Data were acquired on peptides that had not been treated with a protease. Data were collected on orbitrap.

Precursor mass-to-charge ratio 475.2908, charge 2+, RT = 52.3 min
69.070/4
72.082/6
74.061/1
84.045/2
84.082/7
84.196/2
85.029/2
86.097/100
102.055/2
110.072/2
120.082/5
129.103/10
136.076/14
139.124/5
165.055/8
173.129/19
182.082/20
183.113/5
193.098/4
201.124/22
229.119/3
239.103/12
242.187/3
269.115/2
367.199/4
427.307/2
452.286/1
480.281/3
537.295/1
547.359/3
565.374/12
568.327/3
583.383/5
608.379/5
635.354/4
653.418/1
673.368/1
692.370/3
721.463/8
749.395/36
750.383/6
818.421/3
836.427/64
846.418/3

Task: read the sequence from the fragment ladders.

Charge 2+ and m/z 475.2908 put the neutral mass of the precursor at 948.567 Da.

The y ladder begins at 19.018 (water plus a proton) and is read from the C-terminus:
y1 182.082: +163.064 = Y
y2 239.103: +57.021 = G
y3 367.199: +128.096 = K
y4 480.281: +113.082 = L/I
y5 608.379: +128.098 = K
y6 721.463: +113.084 = L/I
Remainder from the last y ion to MH+: 228.11 = a gap, perhaps D + L/I, or E + V, or M + P

Beginning at a proton (1.007), read the b ions from the N-terminus:
b2 229.119: +228.112 = a gap, perhaps D + L/I, or E + V, or M + P
b(n) 583.383: +354.264 = a stretch that the mass alone does not identify
Delta mass, final b ion to full peptide (MH+ minus water): 348.18 = a stretch that the mass alone does not identify

So far the sequence reads [gap 228.112]LKLKGY, with masses in place of the unread parts. Mass does not tell L from I, so L stands for either.

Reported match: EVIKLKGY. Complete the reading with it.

EV accounts for the 228.112 gap (calc. 228.111).
Its calculated mass is 948.564 Da, and the precursor gives 948.567.

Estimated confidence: confident
Peak assignments:
L/I immonium: 86.097
a2: 201.124
y1: 182.082
Y immonium: 136.076
b5-18: 565.374
y2: 239.103
y6: 721.463
K-17 immonium: 84.082
V immonium: 72.082
b5: 583.383
y5: 608.379
y3: 367.199
y4: 480.281
b2: 229.119
int. IK: 242.187
int. KLKG: 427.307
E-18 immonium: 84.045
a1: 102.055
b4-18: 452.286